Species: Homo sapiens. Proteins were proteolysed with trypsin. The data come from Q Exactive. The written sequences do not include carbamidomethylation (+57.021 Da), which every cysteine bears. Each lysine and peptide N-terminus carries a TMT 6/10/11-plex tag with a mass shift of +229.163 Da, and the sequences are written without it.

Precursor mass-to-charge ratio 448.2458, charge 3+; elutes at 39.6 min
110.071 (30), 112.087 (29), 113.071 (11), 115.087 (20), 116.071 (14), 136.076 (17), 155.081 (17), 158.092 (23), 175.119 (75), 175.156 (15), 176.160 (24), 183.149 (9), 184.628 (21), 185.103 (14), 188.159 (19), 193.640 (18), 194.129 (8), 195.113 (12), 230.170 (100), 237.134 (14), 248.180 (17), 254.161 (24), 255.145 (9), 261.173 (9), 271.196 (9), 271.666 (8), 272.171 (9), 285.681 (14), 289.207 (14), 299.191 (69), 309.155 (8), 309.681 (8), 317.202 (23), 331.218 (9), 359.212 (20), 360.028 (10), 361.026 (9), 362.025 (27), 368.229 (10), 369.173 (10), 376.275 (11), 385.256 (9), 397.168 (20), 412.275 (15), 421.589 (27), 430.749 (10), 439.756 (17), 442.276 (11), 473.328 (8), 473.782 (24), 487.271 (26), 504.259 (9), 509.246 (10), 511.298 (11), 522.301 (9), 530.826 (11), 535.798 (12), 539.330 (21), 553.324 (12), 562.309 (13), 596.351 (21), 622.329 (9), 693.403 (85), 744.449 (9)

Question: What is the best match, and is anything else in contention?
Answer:
#1 S(ph)PRPGPGPLR: 99%

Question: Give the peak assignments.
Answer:
intact tag: 230.170
y7: 693.403
y1: 175.119
immonium R-NH3: 112.087
y9++: 473.782
y1-NH3: 158.092
y5: 539.330
y6: 596.351
b1: 397.168
internal PRPGPG: 562.309
y4: 442.276
y3-NH3: 368.229
a1: 369.173
b7-H3PO4++: 430.749
a3: 622.329
y5-NH3: 522.301
y3: 385.256
internal PGPG: 309.155